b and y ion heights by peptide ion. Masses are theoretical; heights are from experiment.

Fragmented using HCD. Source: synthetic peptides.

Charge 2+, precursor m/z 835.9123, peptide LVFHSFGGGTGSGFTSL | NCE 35
	110.07  47 (imm. H)
	132.10  39 (y1)
	213.16  32 (b2)
	219.13  100 (y2)
	320.18  23 (y3)
	360.23  4 (b3)
	451.73  2 (b9^2+)
	467.25  3 (y4)
	497.29  41 (b4)
	502.25  8 (b10^2+)
	530.76  5 (b11^2+)
	574.28  3 (b12^2+)
	584.32  50 (b5)
	602.79  7 (b13^2+)
	676.33  3 (b14^2+)
	726.85  3 (b15^2+)
	731.39  21 (b6)
	788.41  18 (b7)
	845.43  16 (b8)
	902.45  28 (b9)
	1003.50  18 (b10)
	1060.52  22 (b11)
	1147.55  16 (b12)
	1204.57  55 (b13)
	1351.64  17 (b14)

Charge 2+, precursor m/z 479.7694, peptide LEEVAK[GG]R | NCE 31
	175.12  9 (y1)
	243.13  35 (b2)
	372.18  9 (b3)
	417.26  7 (y2)
	488.29  34 (y3)
	587.36  30 (y4)
	716.40  100 (y5)
	845.45  33 (y6)

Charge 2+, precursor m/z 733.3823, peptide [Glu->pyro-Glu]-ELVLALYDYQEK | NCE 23
	147.11  3 (y1)
	276.16  4 (y2)
	324.19  28 (b3)
	404.21  4 (y3)
	437.28  66 (b4)
	479.73  3 (y7^2+)
	508.31  100 (b5)
	515.25  1 (y8^2+)
	567.28  9 (y4)
	571.79  10 (y9^2+)
	621.40  24 (b6)
	682.30  28 (y5)
	784.46  3 (b7)
	845.37  89 (y6)
	958.45  70 (y7)
	1029.49  49 (y8)
	1142.57  8 (y9)

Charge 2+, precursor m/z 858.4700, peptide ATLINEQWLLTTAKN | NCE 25
	133.06  2 (y1)
	173.09  11 (b2)
	261.16  28 (y2)
	286.18  43 (b3)
	332.19  24 (y3)
	399.26  31 (b4)
	433.24  48 (y4)
	513.30  7 (b5)
	534.29  80 (y5)
	642.35  13 (b6)
	647.37  48 (y6)
	659.34  6 (y11^2+)
	715.89  15 (y12^2+)
	760.46  31 (y7)
	770.40  9 (b7)
	772.43  17 (y13^2+)
	946.54  44 (y8)
	956.48  15 (b8)
	1069.57  17 (b9)
	1074.59  37 (y9)
	1182.65  15 (b10)
	1203.64  35 (y10)
	1283.70  9 (b11)
	1317.68  100 (y11)
	1430.76  24 (y12)
	1543.85  4 (y13)

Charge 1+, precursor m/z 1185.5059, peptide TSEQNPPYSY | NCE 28
	529.23  4 (y4)
	560.23  3 (b5)
	626.28  100 (y5)
	657.28  3 (b6)
	740.33  5 (y6)
	917.40  4 (b8)
	1004.43  3 (b9)

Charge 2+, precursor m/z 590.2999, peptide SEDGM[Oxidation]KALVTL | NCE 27
	132.10  16 (y1)
	217.08  21 (b2)
	233.15  100 (y2)
	332.11  6 (b3)
	332.22  5 (y3)
	368.15  2 (b7^2+)
	389.13  1 (b4)
	424.69  6 (b8^2+)
	474.23  5 (b9^2+)
	524.75  15 (b10^2+)
	536.17  6 (b5)
	644.43  3 (y6)
	664.26  4 (b6)
	735.30  12 (b7)
	848.38  35 (b8)
	947.45  69 (b9)
	963.52  18 (y9)
	1048.50  11 (b10)

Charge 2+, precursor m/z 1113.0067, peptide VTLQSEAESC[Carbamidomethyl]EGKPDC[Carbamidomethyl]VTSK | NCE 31
	147.11  8 (y1)
	201.12  16 (b2)
	234.14  17 (y2)
	335.19  32 (y3)
	434.26  7 (y4)
	442.27  12 (b4)
	529.30  6 (b5)
	594.29  27 (y5)
	658.34  4 (b6)
	709.32  4 (y6)
	729.38  6 (b7)
	784.34  7 (y14^2+)
	806.37  100 (y7)
	848.86  5 (y15^2+)
	858.42  5 (b8)
	892.38  11 (y16^2+)
	934.47  6 (y8)
	956.41  9 (y17^2+)
	991.49  24 (y9)
	1012.95  14 (y18^2+)
	1063.47  6 (y19^2+)
	1105.48  8 (b10)
	1120.53  11 (y10)
	1234.53  4 (b11)
	1280.56  19 (y11)
	1367.59  30 (y12)
	1419.64  3 (b13)
	1496.64  18 (y13)
	1567.67  22 (y14)
	1631.72  5 (b15)
	1696.72  7 (y15)
	1783.75  18 (y16)
	1890.82  3 (b17)

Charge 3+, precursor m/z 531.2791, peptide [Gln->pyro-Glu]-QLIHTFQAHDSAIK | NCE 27
	147.11  57 (y1)
	260.20  8 (y2)
	335.68  28 (y6^2+)
	338.21  3 (b3)
	371.20  13 (y7^2+)
	418.27  12 (y4)
	426.22  10 (b7^2+)
	435.23  4 (y8^2+)
	475.27  26 (b4)
	508.76  19 (y9^2+)
	530.27  11 (b9^2+)
	533.29  32 (y5)
	559.29  68 (y10^2+)
	576.31  11 (b5)
	587.79  27 (b10^2+)
	627.81  49 (y11^2+)
	631.30  37 (b11^2+)
	666.82  100 (b12^2+)
	670.35  25 (y6)
	684.36  6 (y12^2+)
	723.38  46 (b6)
	741.39  17 (y7)
	851.44  16 (b7)
	922.48  14 (b8)

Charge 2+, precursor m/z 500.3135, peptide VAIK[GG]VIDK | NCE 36
	147.11  36 (y1)
	171.11  62 (b2)
	262.14  62 (y2)
	284.20  2 (b3)
	375.22  42 (y3)
	415.26  24 (y6^2+)
	427.26  13 (b7^2+)
	450.78  5 (y7^2+)
	474.29  62 (y4)
	526.33  19 (b4)
	625.40  6 (b5)
	716.43  100 (y5)
	829.51  78 (y6)
	900.55  77 (y7)

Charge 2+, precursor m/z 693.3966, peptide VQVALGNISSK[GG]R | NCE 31
	175.12  5 (y1)
	228.13  87 (b2)
	327.20  33 (b3)
	398.24  22 (b4)
	417.26  2 (y2)
	438.24  3 (y7^2+)
	494.78  5 (y8^2+)
	504.29  6 (y3)
	511.32  5 (b5)
	530.30  3 (y9^2+)
	568.35  3 (b6)
	579.83  10 (y10^2+)
	591.32  29 (y4)
	643.86  3 (y11^2+)
	682.39  2 (b7)
	704.40  11 (y5)
	795.47  3 (b8)
	818.45  17 (y6)
	875.47  100 (y7)
	988.55  49 (y8)
	1059.59  66 (y9)
	1158.66  53 (y10)